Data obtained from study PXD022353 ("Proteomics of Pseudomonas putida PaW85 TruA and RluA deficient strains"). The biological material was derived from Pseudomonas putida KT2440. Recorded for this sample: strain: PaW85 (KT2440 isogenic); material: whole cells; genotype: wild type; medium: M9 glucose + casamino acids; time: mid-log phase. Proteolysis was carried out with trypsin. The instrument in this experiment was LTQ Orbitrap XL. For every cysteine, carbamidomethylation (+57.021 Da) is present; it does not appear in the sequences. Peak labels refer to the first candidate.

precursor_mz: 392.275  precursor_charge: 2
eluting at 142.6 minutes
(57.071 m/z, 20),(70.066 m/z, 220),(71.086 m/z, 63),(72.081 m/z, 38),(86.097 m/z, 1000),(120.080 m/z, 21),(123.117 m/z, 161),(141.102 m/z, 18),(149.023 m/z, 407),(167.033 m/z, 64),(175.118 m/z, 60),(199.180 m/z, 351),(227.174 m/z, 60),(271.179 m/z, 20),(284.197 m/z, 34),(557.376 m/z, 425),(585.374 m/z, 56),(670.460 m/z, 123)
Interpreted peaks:
immonium V 72.081
immonium L/I 86.097
y1 175.118
a2 199.180
b2 227.174
b3 284.197
y5 557.376
y6 670.460
Rank 1: ILGLIVR
Probability correct: 95%
Chemical formula: C37H70N10O8
Calculated monoisotopic mass: 782.5378 Da
Intensity explained: 67%
Backbone bonds with an ion: 4 of 6
Protein: RNA polymerase sigma factor (rpoE, Q88MZ1)
Residues: 33-39
Protein's organism: Pseudomonas putida
Measured neutral mass: 782.535 Da
Residues whose order the peaks leave open: L4-V6